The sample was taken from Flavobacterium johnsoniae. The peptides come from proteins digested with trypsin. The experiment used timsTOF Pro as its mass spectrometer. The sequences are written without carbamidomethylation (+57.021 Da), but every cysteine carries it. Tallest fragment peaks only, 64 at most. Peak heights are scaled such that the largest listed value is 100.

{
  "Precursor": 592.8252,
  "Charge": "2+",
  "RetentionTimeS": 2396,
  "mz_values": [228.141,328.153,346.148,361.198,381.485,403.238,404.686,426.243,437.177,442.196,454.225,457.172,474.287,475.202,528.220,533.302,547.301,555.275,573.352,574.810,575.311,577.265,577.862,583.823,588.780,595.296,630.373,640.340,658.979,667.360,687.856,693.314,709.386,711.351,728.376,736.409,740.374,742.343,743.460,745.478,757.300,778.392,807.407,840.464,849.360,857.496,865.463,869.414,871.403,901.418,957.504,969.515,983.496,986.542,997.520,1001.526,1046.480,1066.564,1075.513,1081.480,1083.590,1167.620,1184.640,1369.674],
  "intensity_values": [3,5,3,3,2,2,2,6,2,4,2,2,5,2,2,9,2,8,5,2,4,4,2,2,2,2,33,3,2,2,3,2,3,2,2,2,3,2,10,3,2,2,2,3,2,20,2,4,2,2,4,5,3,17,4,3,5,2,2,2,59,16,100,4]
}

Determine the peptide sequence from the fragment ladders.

At charge 2+, a precursor m/z of 592.8252 gives a neutral mass of 1183.636 Da.

y ions read from the C-terminal end; the starting point is water plus a proton (19.018):
y2 361.198: +342.180 = a gap (could be R + W, in either order)
y3 474.287: +113.089 = L/I
y4 573.352: +99.065 = V
y5 630.373: +57.021 = G
y6 743.460: +113.087 = L/I
y7 857.496: +114.036 = N
y8 986.542: +129.046 = E
y9 1083.590: +97.048 = P
The last y ion falls 101.05 short of MH+, which corresponds to T

b series from the N-terminal end, starting value H+ (1.007):
b? 328.153: +327.146 = a gap (residues unknown)
b? 442.196: +114.043 = N
b? 555.275: +113.079 = L/I

Result: TPENLGVL[342.180 Da], incomplete where a mass is shown. Mass does not tell L from I, so L stands for either.

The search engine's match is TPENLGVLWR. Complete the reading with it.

The gap of 342.180 is WR, calculated 342.180.
Its calculated mass is 1183.635 Da, and the precursor gives 1183.636.

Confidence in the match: firm
Labelled peaks: precursor at 1184.640, y9 at 1083.590, y5 at 630.373, y7 at 857.496, y8 at 986.542, y6 at 743.460, y9-H2O++ at 533.302, b5 at 555.275, b3 at 328.153, y4 at 573.352, y3 at 474.287, y8-NH3 at 969.515, b4 at 442.196, y7-NH3 at 840.464, y2 at 361.198, y9-NH3 at 1066.564, precursor-H2O++ at 583.823